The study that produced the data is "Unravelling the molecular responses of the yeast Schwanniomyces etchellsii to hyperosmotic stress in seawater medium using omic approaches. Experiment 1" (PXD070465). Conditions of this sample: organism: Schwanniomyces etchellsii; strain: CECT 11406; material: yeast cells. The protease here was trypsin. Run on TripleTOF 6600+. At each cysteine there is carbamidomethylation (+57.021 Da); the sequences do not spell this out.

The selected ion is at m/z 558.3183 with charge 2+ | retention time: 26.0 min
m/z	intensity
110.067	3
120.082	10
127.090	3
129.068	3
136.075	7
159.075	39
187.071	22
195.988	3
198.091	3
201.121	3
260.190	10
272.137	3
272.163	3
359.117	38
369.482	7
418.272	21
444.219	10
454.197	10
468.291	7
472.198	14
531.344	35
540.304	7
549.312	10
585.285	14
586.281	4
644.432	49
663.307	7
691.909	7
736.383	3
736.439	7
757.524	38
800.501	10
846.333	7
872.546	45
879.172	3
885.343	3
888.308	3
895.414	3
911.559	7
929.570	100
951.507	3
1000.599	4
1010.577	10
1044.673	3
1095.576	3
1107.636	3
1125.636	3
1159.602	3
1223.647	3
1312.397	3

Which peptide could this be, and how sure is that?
{"DAGDLLIGTIK": "99%"}

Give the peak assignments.
a2 = 159.075; b2 = 187.071; b4 = 359.117; y4 = 418.272; b5-H2O = 454.197; b5 = 472.198; y5 = 531.344; parent-H2O(2+) = 549.312; b6 = 585.285; y6 = 644.432; y7 = 757.524; y8 = 872.546; y9-H2O = 911.559; y9 = 929.570; b10-H2O = 951.507; y10 = 1000.599

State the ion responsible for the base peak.
The ion at m/z 929.570 is y9, corresponding to the last 9 residues (GDLLIGTIK), charge 1+.

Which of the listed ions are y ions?
y4, y5, y6, y7, y8, y9 and y10.

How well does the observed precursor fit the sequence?
The error is -1.2 ppm relative to the theoretical m/z of 558.3190.